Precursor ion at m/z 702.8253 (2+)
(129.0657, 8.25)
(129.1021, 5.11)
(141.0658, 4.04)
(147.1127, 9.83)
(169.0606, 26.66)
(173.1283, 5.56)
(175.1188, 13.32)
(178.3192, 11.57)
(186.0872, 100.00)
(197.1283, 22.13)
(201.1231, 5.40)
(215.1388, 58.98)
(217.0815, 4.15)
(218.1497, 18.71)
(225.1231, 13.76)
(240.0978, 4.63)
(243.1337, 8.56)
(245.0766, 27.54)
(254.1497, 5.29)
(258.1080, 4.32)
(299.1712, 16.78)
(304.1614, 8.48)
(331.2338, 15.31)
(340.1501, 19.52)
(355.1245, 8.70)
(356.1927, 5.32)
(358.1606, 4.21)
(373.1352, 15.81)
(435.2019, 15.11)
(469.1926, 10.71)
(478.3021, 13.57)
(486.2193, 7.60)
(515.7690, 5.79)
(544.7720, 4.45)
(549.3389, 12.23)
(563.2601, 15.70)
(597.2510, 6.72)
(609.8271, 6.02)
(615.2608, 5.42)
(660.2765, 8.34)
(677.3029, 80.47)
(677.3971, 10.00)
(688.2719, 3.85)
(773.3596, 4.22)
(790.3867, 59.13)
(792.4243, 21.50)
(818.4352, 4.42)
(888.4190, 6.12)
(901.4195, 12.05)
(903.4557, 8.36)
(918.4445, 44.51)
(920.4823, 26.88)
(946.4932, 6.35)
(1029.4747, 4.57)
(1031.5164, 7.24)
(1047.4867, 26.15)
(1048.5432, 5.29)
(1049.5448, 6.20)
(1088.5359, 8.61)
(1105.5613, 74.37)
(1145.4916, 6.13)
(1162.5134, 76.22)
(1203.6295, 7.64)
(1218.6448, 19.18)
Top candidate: EIDEQINQMER, almost certain, 99%
Modifications: none
Mass error: +0.7 ppm
Matched intensity: 53%
Backbone bonds with an ion: 9 of 10
Residues the ladder does not order: E1-I2
Ions assigned:
(129.0657, 8.25) = ?
(129.1021, 5.11) = ?
(141.0658, 4.04) = ?
(147.1127, 9.83) = ?
(169.0606, 26.66) = ?
(173.1283, 5.56) = ?
(175.1188, 13.32) = y1
(178.3192, 11.57) = ?
(186.0872, 100.00) = ?
(197.1283, 22.13) = ?
(201.1231, 5.40) = ?
(215.1388, 58.98) = a2
(217.0815, 4.15) = int(DE-CO)
(218.1497, 18.71) = ?
(225.1231, 13.76) = b2-H2O
(240.0978, 4.63) = int(EQ-H2O)
(243.1337, 8.56) = b2
(245.0766, 27.54) = int(DE)
(254.1497, 5.29) = ?
(258.1080, 4.32) = int(EQ)
(299.1712, 16.78) = ?
(304.1614, 8.48) = y2
(331.2338, 15.31) = ?
(340.1501, 19.52) = b3-H2O
(355.1245, 8.70) = int(DEQ-H2O)
(356.1927, 5.32) = ?
(358.1606, 4.21) = b3
(373.1352, 15.81) = int(DEQ)
(435.2019, 15.11) = y3
(469.1926, 10.71) = b4-H2O
(478.3021, 13.57) = ?
(486.2193, 7.60) = int(IDEQ)
(515.7690, 5.79) = ?
(544.7720, 4.45) = ?
(549.3389, 12.23) = ?
(563.2601, 15.70) = y4
(597.2510, 6.72) = b5-H2O
(609.8271, 6.02) = ?
(615.2608, 5.42) = b5
(660.2765, 8.34) = y5-NH3
(677.3029, 80.47) = y5
(677.3971, 10.00) = ?
(688.2719, 3.85) = ?
(773.3596, 4.22) = y6-NH3
(790.3867, 59.13) = y6
(792.4243, 21.50) = ?
(818.4352, 4.42) = ?
(888.4190, 6.12) = ?
(901.4195, 12.05) = y7-NH3
(903.4557, 8.36) = ?
(918.4445, 44.51) = y7
(920.4823, 26.88) = ?
(946.4932, 6.35) = ?
(1029.4747, 4.57) = y8-H2O
(1031.5164, 7.24) = ?
(1047.4867, 26.15) = y8
(1048.5432, 5.29) = ?
(1049.5448, 6.20) = ?
(1088.5359, 8.61) = ?
(1105.5613, 74.37) = ?
(1145.4916, 6.13) = y9-NH3
(1162.5134, 76.22) = y9
(1203.6295, 7.64) = ?
(1218.6448, 19.18) = ?
Probable co-eluting peptide: GQIGQQDQAFLAK, charge 2, m/z 702.37; its peaks: y1 at 147.11, b2 at 186.09, y2 at 218.15, b3 at 299.17, y3 at 331.23, b4 at 356.19, y4 at 478.30, y5 at 549.34, y6 at 677.40, y7 at 792.42, y8 at 920.48, y9 at 1048.54, y10 at 1105.56, y11 at 1218.64

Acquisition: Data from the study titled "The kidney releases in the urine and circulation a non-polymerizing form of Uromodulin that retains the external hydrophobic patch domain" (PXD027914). Sample conditions: organism: Homo sapiens; method: Orbitrap Fusion Lumos, trypsin digest, EThcD. Protease: trypsin. How were the ions fragmented? By HCD.